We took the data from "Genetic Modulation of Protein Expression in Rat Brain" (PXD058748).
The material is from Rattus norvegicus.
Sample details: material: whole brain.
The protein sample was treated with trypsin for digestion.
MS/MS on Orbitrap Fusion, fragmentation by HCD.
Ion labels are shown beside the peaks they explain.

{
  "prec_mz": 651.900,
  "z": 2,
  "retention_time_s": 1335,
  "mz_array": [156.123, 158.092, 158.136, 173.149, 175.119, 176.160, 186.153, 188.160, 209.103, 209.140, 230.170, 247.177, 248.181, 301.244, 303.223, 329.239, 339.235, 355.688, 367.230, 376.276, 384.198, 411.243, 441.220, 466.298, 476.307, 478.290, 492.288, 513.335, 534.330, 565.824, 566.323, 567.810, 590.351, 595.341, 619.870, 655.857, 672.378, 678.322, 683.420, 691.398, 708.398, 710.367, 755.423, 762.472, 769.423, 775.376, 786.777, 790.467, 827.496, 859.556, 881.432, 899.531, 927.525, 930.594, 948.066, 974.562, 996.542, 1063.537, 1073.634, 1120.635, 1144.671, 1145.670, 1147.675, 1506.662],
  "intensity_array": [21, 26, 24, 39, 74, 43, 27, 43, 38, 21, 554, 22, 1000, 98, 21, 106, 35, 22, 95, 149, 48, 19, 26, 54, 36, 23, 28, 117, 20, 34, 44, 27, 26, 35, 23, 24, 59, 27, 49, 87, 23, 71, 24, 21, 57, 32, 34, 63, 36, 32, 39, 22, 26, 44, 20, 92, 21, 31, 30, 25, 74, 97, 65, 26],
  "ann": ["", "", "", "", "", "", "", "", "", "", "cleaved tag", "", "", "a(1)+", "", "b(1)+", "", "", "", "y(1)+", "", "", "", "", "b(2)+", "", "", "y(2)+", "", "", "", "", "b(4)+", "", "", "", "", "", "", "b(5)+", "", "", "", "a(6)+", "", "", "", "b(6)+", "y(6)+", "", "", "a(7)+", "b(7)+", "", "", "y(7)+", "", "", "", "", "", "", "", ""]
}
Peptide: (+229.16)-VFGGTVHK(+229.16)
Conf.: firm
Modifications: a TMT 6/10/11-plex tag on the N-terminus and a TMT 6/10/11-plex tag on K8
Matched intensity: 34%
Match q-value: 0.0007
Organism: Rattus norvegicus